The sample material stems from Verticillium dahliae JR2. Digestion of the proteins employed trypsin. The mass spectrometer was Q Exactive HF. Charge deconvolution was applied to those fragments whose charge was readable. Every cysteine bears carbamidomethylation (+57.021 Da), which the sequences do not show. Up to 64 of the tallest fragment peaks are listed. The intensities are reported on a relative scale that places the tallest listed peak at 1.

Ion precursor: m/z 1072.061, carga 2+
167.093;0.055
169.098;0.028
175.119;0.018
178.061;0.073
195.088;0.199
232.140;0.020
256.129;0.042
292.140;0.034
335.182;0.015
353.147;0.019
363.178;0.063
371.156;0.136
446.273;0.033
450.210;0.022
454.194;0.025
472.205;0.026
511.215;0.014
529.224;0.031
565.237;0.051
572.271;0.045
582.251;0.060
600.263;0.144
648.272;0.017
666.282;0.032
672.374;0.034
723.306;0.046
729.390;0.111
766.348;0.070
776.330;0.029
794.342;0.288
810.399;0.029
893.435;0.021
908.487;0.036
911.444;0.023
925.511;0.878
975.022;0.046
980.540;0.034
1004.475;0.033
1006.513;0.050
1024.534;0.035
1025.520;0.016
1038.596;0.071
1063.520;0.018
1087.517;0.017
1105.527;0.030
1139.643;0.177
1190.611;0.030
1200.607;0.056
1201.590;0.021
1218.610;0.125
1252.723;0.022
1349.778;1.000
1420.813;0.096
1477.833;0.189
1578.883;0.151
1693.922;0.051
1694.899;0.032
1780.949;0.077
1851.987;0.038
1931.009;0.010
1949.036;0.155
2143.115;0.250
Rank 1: GHPASDTGAPITIPVGPETLGR
ID confidence: near certain
Also possible: none found
Modifications: none | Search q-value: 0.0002 | Protein: ATP synthase subunit beta (BJF96_g6246, A0A2J8CRE1) | Location: 110-131 | Species: Verticillium dahliae | Order taken from the database: G1-H2, P14-V15, P17-E18, T19-L20
Fragment ions:
167.093;0.055 a2
169.098;0.028 int. PA
175.119;0.018 y1
178.061;0.073 n/a
195.088;0.199 b2
232.140;0.020 y2
256.129;0.042 int. PAS
292.140;0.034 b3
335.182;0.015 a4
353.147;0.019 n/a
363.178;0.063 b4
371.156;0.136 int. PASD
446.273;0.033 y4
450.210;0.022 b5
454.194;0.025 n/a
472.205;0.026 int. PASDT
511.215;0.014 n/a
529.224;0.031 int. PASDTG
565.237;0.051 b6
572.271;0.045 n/a
582.251;0.060 n/a
600.263;0.144 n/a
648.272;0.017 b7-H2O
666.282;0.032 b7
672.374;0.034 y6
723.306;0.046 b8
729.390;0.111 y7
766.348;0.070 a9
776.330;0.029 b9-H2O
794.342;0.288 b9
810.399;0.029 n/a
893.435;0.021 n/a
908.487;0.036 y9-NH3
911.444;0.023 n/a
925.511;0.878 y9
975.022;0.046 y20^2
980.540;0.034 n/a
1004.475;0.033 b11
1006.513;0.050 n/a
1024.534;0.035 n/a
1025.520;0.016 n/a
1038.596;0.071 y10
1063.520;0.018 n/a
1087.517;0.017 b12-H2O
1105.527;0.030 b12
1139.643;0.177 y11
1190.611;0.030 a13
1200.607;0.056 b13-H2O
1201.590;0.021 n/a
1218.610;0.125 b13
1252.723;0.022 y12
1349.778;1.000 y13
1420.813;0.096 y14
1477.833;0.189 y15
1578.883;0.151 y16
1693.922;0.051 y17
1694.899;0.032 n/a
1780.949;0.077 y18
1851.987;0.038 y19
1931.009;0.010 y20-H2O
1949.036;0.155 y20
2143.115;0.250 parent